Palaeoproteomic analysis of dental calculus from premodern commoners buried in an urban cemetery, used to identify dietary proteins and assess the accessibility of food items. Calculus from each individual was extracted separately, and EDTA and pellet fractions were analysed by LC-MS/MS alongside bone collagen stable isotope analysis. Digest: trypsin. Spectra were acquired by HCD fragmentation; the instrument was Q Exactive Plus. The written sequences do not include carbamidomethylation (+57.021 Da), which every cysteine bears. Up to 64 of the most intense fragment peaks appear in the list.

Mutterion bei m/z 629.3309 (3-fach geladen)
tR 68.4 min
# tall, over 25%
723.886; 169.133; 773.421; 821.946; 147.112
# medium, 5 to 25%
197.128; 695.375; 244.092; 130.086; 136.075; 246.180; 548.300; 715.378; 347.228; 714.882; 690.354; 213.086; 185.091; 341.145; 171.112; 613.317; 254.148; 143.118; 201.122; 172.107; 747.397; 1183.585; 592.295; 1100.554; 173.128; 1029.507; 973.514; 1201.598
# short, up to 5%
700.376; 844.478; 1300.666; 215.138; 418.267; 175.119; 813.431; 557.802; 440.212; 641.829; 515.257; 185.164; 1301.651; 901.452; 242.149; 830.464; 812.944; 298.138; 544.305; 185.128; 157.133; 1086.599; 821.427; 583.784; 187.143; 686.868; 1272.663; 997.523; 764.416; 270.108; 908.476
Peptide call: AGDPVGPIRFESNQATVK
Match probability: 99%
Calculated mass: 1884.9694 Da
Error: +0.8 ppm
Explained intensity: 72%
Bond coverage: 9 of 17
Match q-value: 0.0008
Order not fixed by the main ion series: A1-D3, P7-E11, S12-Q14
Peaks accounted for: 147.112 y(1) +K; 246.180 y(2) +V; 347.228 y(3) +T; 418.267 y(4) +A; 747.397 y(7) +SNQ; 695.375 y(12)^2; 723.886 y(13)^2 +G; 773.421 y(14)^2 +V; 821.946 y(15)^2 +P; 548.300 y(15)^3; 244.092 b(3) +AGD; 341.145 b(4) +P; 440.212 b(5) +V; 130.086 y(1)-17; 201.122 y(4)-17^2; 686.868 y(12)-17^2; 714.882 y(13)-18^2; 715.378 y(13)-17^2; 764.416 y(14)-18^2; 812.944 y(15)-18^2; 813.431 y(15)-17^2; 169.133 PV-28 internal; 185.091 DP-28 internal; 197.128 PV internal; 213.086 DP internal; 254.148 PVG internal; 270.108 GDP internal